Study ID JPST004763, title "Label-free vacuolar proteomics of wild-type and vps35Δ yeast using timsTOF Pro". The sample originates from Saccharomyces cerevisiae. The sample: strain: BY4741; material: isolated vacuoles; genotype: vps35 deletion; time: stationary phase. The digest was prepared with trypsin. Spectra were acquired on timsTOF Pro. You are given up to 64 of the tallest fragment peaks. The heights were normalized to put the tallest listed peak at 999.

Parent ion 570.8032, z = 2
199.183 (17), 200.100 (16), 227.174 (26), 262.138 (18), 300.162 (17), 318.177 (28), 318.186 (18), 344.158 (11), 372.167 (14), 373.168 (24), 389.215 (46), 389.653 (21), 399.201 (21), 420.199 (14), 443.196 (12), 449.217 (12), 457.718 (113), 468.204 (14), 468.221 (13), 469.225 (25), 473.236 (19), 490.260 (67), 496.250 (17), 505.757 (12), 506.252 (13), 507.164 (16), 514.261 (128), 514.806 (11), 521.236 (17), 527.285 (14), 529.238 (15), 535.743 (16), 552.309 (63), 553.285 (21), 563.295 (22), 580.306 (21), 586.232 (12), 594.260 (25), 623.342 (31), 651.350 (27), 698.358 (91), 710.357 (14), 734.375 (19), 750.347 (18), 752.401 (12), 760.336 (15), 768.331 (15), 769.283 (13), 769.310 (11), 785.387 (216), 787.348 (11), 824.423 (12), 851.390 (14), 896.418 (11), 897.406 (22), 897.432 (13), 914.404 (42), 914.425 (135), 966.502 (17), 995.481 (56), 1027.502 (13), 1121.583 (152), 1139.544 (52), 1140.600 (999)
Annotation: 199.183 is a(2), 227.174 is b(2), 318.177 is y(3), 344.158 is int. TAGN, 389.215 is y(4), 457.718 is y(9)^2, 473.236 is y(5)-17, 490.260 is y(5), 505.757 is y(10)-17^2, 514.261 is y(10)^2, 552.309 is a(5), 580.306 is b(5), 651.350 is b(6), 698.358 is y(7), 734.375 is b(7)-18, 752.401 is b(7), 785.387 is y(8), 896.418 is y(9)-18, 897.406 is y(9)-17, 914.425 is y(9), 1027.502 is y(10), 1140.600 is p
Leading candidate: LLESHATAGNK, probability 99%
Monoisotopic mass: 1139.5935 Da
Error: -1.4 ppm
Intensity explained: 69%
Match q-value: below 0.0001
Protein's organism: Saccharomyces cerevisiae
Measured neutral mass: 1139.592 Da